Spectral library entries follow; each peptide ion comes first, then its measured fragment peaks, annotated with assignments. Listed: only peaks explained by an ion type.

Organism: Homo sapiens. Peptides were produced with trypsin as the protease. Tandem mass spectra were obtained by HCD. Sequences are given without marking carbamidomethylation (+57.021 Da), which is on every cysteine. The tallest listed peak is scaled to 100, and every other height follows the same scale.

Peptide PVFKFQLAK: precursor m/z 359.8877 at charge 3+
(120.081; 83.6) F immonium
(129.102; 100.0) y1-18
(130.086; 24.0) y1-17
(147.113; 29.5) y1
(169.134; 65.8) a2
(197.129; 37.3) b2
(200.140; 4.6) y2-18
(218.150; 23.4) y2
(219.150; 19.6) int VF-28
(247.145; 3.0) int VF
(276.135; 21.3) int FQ
(276.171; 16.3) int FK
(301.180; 3.0) b5-18^2
(331.234; 12.6) y3
(344.199; 4.1) b3
(367.732; 13.1) y6^2
(389.219; 12.3) int FQL
(404.228; 3.7) int KFQ
(441.266; 24.2) y7^2
(459.293; 6.3) y4
(490.800; 4.1) y8^2
(606.361; 57.8) y5
(619.364; 3.0) b5
(734.455; 38.8) y6
(881.530; 19.5) y7
Conf.: 99%